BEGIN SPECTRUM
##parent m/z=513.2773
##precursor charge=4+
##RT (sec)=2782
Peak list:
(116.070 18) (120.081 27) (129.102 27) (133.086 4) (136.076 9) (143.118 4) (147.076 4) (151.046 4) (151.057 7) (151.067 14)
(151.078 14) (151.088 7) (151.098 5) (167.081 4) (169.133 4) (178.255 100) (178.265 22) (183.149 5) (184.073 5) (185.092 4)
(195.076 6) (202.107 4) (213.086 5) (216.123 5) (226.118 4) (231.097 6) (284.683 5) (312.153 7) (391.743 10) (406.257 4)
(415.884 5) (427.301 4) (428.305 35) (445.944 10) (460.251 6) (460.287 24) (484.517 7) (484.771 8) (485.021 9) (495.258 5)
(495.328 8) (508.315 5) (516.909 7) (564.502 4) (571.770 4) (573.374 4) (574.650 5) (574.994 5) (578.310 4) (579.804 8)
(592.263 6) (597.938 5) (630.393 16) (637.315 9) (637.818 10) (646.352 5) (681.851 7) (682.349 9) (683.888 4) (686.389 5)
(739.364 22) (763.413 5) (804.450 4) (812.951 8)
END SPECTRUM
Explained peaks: imm. F at 120.081 | y1-18 at 129.102 | imm. Y at 136.076 | a2 at 185.092 | b2-18 at 195.076 | b2 at 213.086 | y4 at 460.287 | y16(4+) at 484.517 | y16(4+) M+1 at 484.771 | y16(4+) M+2 at 485.021 | b9-18(2+) at 571.770 | y5 at 573.374 | y14(3+) at 574.994 | y6 at 630.393 | b10(2+) at 637.315 | b10(2+) M+1 at 637.818 | b12(2+) at 739.364
Putative IDs:
  DPDHKYRFTLFGIANKK | highly likely, 90%
Mods: none | Monoisotopic mass: 2049.0796 Da | Share of listed intensity explained: 31% | Bond coverage: 7 of 16 | Protein: Tenascin-X (TNXB, P22105) | Organism: Homo sapiens | Observed mass: 2049.080 Da | Order not shown by the fragments: H4-L10, A14-K17

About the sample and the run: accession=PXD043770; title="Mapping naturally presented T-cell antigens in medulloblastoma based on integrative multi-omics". Source species: Homo sapiens. Conditions of this sample: material: brain tumor tissue; clinical group: medulloblastoma; extract: HLA class II immunoprecipitation (Tü39 and L243). Protease: none. The peptide ions were fragmented by HCD; the mass spectrometer was Orbitrap Fusion Lumos.